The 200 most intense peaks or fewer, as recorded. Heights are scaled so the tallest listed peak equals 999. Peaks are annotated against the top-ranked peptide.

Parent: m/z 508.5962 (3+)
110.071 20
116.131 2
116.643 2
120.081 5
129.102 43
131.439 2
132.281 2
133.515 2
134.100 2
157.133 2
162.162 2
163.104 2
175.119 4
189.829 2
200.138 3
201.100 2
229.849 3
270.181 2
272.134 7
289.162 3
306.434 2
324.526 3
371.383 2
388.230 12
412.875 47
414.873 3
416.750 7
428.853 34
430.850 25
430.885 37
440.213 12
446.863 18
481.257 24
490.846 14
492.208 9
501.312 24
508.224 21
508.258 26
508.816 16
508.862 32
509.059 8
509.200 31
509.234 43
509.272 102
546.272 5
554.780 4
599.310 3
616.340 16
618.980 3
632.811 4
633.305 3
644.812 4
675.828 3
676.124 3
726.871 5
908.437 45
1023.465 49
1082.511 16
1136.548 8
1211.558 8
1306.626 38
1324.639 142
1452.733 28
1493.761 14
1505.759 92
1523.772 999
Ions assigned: 175.119 = y1 | 289.162 = y2 | 388.230 = y3 | 501.312 = y4 | 616.340 = y5 | 1082.511 = y9 | 1211.558 = y10 | 1324.639 = y11 | 1452.733 = y12 | 726.871 = y12(2+) | 200.138 = b2 | 908.437 = b8 | 1023.465 = b9 | 1136.548 = b10 | 272.134 = y2-17 | 599.310 = y5-17 | 1306.626 = y11-18 | 1523.772 = precursor
Putative IDs:
* AKLESLVEDLVNR + a calcium ion in place of two protons (+37.947 Da) (site open) (prob. 0.90)
Neutral mass: 1522.767 Da

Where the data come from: Enzymatic digestion was performed using trypsin. Instrument = Orbitrap Fusion Lumos. Multiply charged fragments may be listed at their singly charged m/z, since the data were charge-deconvoluted.